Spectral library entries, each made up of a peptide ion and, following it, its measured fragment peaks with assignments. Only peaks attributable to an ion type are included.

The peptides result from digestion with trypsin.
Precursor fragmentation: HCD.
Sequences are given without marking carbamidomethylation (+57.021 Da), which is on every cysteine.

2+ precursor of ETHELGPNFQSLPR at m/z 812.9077
mz 350.145 intens 100 b3-H2O
mz 368.156 intens 79 b3
mz 1015.527 intens 74 y9
mz 239.114 intens 71 int. TH
mz 175.119 intens 66 y1
mz 267.108 intens 65 int. HE
mz 1128.620 intens 53 y10
mz 255.145 intens 49 y2-NH3
mz 272.170 intens 47 y2
mz 249.098 intens 46 int. HE-H2O
mz 212.102 intens 37 int. PN
mz 1257.652 intens 36 y11
mz 479.190 intens 35 b4-H2O
mz 497.198 intens 33 b4
mz 120.081 intens 33 Imm-F
mz 269.124 intens 23 int. GPN
mz 127.086 intens 23 int. GP-CO
mz 221.103 intens 22 int. TH-H2O
mz 158.092 intens 20 y1-NH3
mz 958.513 intens 20 y8
mz 416.194 intens 17 int. GPNF
mz 112.087 intens 15 Imm-R-NH3
mz 472.288 intens 14 y4
mz 155.081 intens 12 int. GP
mz 469.203 intens 12 a4
mz 276.133 intens 11 int. FQ
mz 1240.633 intens 10 y11-NH3
mz 574.261 intens 9 int. PNFQS
mz 649.294 intens 9 b6-H2O
mz 201.123 intens 9 int. SL
Probability: 99%

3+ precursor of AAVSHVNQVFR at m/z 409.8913
mz 115.087 intens 100 a2
mz 110.072 intens 92 Imm-H
mz 225.098 intens 62 int. SH
mz 663.359 intens 55 y5
mz 762.427 intens 50 y6
mz 143.082 intens 36 b2
mz 175.119 intens 30 y1
mz 324.167 intens 27 int. VSH
mz 143.118 intens 23 int. AV-CO
mz 306.156 intens 22 int. VSH-H2O
mz 209.140 intens 20 int. HV-CO
mz 450.246 intens 20 y7^2
mz 322.187 intens 17 y2
mz 986.515 intens 13 y8
mz 237.135 intens 11 int. HV
mz 305.162 intens 11 y2-NH3
mz 120.081 intens 11 Imm-F
mz 243.110 intens 10 int. NQ
mz 197.105 intens 10 int. SH-CO
mz 342.179 intens 9 int. VNQ
mz 745.398 intens 9 y6-NH3
mz 899.481 intens 9 y7
mz 646.331 intens 9 y5-NH3
mz 171.113 intens 8 int. AV
mz 207.089 intens 8 int. SH-H2O
mz 549.313 intens 8 y4
mz 493.760 intens 7 y8^2
mz 158.093 intens 7 y1-NH3
mz 421.257 intens 7 y3
mz 438.209 intens 6 int. SHVN
mz 101.072 intens 6 Imm-Q
mz 112.088 intens 5 Imm-R-NH3
Probability: 99%